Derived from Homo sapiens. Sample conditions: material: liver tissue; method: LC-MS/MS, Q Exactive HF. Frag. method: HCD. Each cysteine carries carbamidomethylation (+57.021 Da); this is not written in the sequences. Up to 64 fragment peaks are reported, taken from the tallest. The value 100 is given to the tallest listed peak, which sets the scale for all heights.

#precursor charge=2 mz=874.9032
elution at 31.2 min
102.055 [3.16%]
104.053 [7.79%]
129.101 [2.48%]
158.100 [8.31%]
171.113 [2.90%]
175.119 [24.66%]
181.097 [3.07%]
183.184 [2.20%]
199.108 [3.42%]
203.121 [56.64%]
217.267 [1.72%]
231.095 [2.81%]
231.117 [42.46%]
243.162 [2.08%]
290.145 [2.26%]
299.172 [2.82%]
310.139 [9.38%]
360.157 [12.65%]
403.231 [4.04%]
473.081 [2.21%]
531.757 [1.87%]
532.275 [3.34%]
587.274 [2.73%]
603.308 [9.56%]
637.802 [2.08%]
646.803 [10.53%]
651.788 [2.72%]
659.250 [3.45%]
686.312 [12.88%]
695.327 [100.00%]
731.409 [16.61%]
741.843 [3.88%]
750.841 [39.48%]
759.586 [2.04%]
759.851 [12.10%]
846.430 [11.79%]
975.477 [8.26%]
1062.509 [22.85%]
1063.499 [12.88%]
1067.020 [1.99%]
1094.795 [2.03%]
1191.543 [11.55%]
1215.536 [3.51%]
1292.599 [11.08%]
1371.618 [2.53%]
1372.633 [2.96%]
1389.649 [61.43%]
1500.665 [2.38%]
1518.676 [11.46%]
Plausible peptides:
  MVEPTESEDKAELDR | 99%
Monoisotopic mass: 1747.7934 Da; Error: -0.9 ppm; Share of listed intensity explained: 84%; Backbone bonds with an ion: 13 of 14; Protein: Glycine dehydrogenase (decarboxylating), mitochondrial (GLDC, P23378); Residues: 904-918; Species: Homo sapiens; Observed mass: 1747.792 Da; Residues whose order the peaks leave open: M1-V2
Assignments:
| m/z | ion |
|---|---|
| 102.055 | imm. E |
| 104.053 | imm. M |
| 171.113 | internal-PT-CO |
| 175.119 | y1 |
| 181.097 | internal-PT-H2O |
| 199.108 | internal-PT |
| 203.121 | a2 |
| 231.117 | b2 |
| 290.145 | y2 |
| 360.157 | b3 |
| 403.231 | y3 |
| 531.757 | y9²⁺ |
| 532.275 | y4 |
| 587.274 | y10-H2O²⁺ |
| 603.308 | y5 |
| 637.802 | y11-H2O²⁺ |
| 646.803 | y11²⁺ |
| 659.250 | internal-PTESED |
| 695.327 | y12²⁺ |
| 731.409 | y6 |
| 750.841 | y13-H2O²⁺ |
| 759.851 | y13²⁺ |
| 846.430 | y7 |
| 975.477 | y8 |
| 1062.509 | y9 |
| 1191.543 | y10 |
| 1292.599 | y11 |
| 1372.633 | y12-NH3 |
| 1389.649 | y12 |